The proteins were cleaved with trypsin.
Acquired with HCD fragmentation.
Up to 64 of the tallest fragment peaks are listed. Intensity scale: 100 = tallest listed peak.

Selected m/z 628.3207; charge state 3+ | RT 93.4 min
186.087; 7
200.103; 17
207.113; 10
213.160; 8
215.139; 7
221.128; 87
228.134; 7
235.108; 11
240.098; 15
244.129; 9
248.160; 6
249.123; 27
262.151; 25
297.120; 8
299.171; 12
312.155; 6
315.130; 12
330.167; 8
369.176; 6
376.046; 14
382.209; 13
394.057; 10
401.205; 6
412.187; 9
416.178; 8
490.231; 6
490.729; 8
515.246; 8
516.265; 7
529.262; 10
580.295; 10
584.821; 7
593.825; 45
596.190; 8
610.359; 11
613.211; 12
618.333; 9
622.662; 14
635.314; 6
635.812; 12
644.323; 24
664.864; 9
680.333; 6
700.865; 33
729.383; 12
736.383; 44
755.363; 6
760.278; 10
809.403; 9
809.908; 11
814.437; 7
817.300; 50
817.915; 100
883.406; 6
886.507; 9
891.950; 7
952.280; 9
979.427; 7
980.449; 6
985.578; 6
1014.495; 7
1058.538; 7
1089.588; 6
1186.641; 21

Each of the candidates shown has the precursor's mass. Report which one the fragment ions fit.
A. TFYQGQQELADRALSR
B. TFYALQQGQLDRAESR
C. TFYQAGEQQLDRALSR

Candidate B.

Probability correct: 99%
Peak annotations:
817.915	y14 2+
221.128	a2
736.383	y13 2+
700.865	y12 2+
249.123	b2
262.151	y2
644.323	y11 2+
299.171	internal-GQL
635.812	y11-NH3 2+
235.108	internal-YA
809.908	y14-NH3 2+ isotope
580.295	y10 2+
207.113	internal-YA-CO
412.187	b3
618.333	y5
809.403	y14-NH3 2+
516.265	y9 2+
186.087	internal-QG
1014.495	y9-NH3
635.314	y11-H2O 2+